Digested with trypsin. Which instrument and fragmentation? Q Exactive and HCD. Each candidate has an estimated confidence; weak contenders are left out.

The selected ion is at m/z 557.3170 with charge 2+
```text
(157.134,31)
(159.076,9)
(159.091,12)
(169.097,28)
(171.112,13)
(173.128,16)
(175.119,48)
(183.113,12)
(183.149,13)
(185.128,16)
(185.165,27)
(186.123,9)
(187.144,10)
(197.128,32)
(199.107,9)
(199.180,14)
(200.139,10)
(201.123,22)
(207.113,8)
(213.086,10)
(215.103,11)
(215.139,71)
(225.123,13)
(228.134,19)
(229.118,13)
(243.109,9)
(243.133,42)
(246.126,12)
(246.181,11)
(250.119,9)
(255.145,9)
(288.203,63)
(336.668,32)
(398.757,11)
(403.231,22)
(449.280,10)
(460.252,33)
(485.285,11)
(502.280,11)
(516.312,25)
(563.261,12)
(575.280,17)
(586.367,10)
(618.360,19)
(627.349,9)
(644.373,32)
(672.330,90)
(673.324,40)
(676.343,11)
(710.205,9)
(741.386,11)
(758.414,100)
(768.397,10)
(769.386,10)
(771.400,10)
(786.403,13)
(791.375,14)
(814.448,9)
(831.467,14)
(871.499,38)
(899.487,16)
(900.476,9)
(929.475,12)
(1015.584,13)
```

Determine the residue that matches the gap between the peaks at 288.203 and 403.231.
The spacing of 115.028 matches aspartate (D), whose residue mass is 115.027.

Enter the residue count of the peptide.
The peptide has 9 residues.

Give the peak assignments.
y(1)	175.119
a(2)	215.139
b(2)-H2O	225.123
b(2)	243.133
y(2)	288.203
y(3)	403.231
y(4)	516.312
y(5)-NH3	627.349
y(5)	644.373
y(6)-NH3	741.386
y(6)	758.414
y(7)	871.499

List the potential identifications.
ELINQLDIR [0.99]

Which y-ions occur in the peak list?
y1, y2, y3, y4, y5, y6 and y7.